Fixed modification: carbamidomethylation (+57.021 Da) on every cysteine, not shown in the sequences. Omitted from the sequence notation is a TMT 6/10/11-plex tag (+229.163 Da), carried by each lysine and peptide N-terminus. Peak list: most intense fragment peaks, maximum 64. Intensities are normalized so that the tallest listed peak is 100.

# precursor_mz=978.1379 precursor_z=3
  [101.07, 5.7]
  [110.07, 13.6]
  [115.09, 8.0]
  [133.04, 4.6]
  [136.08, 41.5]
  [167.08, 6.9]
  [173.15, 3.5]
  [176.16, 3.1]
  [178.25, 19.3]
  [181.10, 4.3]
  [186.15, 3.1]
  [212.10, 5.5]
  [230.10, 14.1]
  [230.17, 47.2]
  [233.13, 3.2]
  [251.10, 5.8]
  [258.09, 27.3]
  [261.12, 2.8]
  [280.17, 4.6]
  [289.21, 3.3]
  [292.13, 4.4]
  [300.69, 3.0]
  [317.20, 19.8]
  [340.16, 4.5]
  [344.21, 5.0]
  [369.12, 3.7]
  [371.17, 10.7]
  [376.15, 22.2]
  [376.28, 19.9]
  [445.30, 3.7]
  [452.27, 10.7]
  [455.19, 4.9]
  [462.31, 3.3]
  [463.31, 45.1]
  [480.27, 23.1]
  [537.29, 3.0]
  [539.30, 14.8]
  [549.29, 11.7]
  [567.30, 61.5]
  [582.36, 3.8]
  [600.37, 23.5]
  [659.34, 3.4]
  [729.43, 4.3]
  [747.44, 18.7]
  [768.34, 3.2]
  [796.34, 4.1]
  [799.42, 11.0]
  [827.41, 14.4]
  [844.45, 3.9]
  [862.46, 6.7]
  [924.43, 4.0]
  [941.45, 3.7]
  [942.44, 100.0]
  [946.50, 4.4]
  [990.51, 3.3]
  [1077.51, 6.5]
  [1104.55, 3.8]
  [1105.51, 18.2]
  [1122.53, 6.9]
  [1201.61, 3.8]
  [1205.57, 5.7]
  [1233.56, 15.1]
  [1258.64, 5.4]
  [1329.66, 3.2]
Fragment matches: y1 +K (376.28); y2 +S (463.31); y3 +H (600.37); y3²⁺ (300.69); y4 +F (747.44); y5 +D (862.46); y6 +Q (990.51); y8 +PN (1201.61); y9 +G (1258.64); y10 +A (1329.66); b1 +S (317.20); b2 +Y (480.27); b3 +S (567.30); b5 +PY (827.41); b6 +D (942.44); b7 +Y (1105.51); b8 +Q (1233.56); y2-H2O (445.30); y3-H2O (582.36); y4-H2O (729.43); y5-H2O (844.45); b3-H2O (549.29); b6-H2O (924.43); a1 (289.21); a2 (452.27); a3 (539.30); a5 (799.42); a7 (1077.51); a8 (1205.57); internal-PN (212.10); internal-PC-CO (230.10); internal-PY-CO (233.13); internal-YS (251.10); internal-PC (258.09); internal-PY (261.12); internal-YQ (292.13); internal-PNQ (340.16); internal-PCL (371.17); internal-PYD (376.15); internal-PNQD (455.19); Imm-Q (101.07); Imm-H (110.07); Imm-C(cam) (133.04); Imm-Y (136.08); intact tag (230.17)
Matches: {"SYSPYDYQPCLAGPNQDFHSK": "99%"}
Mods: only the fixed ones; Elemental formula: C126[13C]8H192N30[15N]2O40S; Monoisotopic mass: 2931.3903 Da; Precursor mass error: +0.5 ppm; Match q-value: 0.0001; Protein: Tensin-1 (TNS1, Q9HBL0); Protein positions: 917-937; Species: Homo sapiens; Precursor neutral mass: 2931.392 Da; Order taken from the database: P4-Y5, P9-L11, P14-N15

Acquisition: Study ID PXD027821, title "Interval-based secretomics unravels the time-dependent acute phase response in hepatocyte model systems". In terms of species, the sample is from Homo sapiens. Sample details: material: secretome (cell culture supernatant). Proteolytic enzyme: trypsin. MS instrument: Q Exactive.